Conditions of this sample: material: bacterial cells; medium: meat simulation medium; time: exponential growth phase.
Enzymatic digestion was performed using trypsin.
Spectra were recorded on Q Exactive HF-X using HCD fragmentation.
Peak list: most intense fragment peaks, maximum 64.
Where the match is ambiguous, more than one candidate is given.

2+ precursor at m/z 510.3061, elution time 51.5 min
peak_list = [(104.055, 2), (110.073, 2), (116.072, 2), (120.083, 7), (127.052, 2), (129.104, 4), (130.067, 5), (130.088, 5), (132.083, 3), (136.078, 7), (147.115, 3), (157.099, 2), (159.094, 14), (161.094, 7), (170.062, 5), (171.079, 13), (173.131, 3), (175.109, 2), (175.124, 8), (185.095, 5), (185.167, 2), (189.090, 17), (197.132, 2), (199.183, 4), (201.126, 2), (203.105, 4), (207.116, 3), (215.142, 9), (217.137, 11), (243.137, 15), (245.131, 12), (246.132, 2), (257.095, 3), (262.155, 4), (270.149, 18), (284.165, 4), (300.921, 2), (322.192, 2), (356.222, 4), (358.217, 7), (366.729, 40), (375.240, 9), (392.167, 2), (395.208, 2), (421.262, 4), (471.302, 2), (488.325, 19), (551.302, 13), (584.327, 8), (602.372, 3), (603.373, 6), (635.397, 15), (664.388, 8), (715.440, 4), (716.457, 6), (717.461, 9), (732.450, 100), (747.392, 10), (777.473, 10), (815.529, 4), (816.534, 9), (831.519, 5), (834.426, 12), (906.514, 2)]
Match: TSVPFILSR (prob. 0.99)
Modifications: none
Molecular formula: C47H78N12O13
Precursor mass error: +16.2 ppm
Order not fixed by the main ion series: T1-S2
Fragment ions:
m/z 175.124: y1
m/z 262.155: y2
m/z 375.240: y3
m/z 488.325: y4
m/z 635.397: y5
m/z 732.450: y6
m/z 366.729: y6^2
m/z 831.519: y7
m/z 189.090: b2
m/z 471.302: y4-NH3
m/z 358.217: y6-NH3^2
m/z 171.079: b2-H2O
m/z 270.149: b3-H2O
m/z 161.094: a2
m/z 173.131: int LS-CO
m/z 197.132: int VP
m/z 201.126: int LS
m/z 217.137: int PF-CO
m/z 245.131: int PF
m/z 284.165: int SVP
m/z 120.083: imm(F)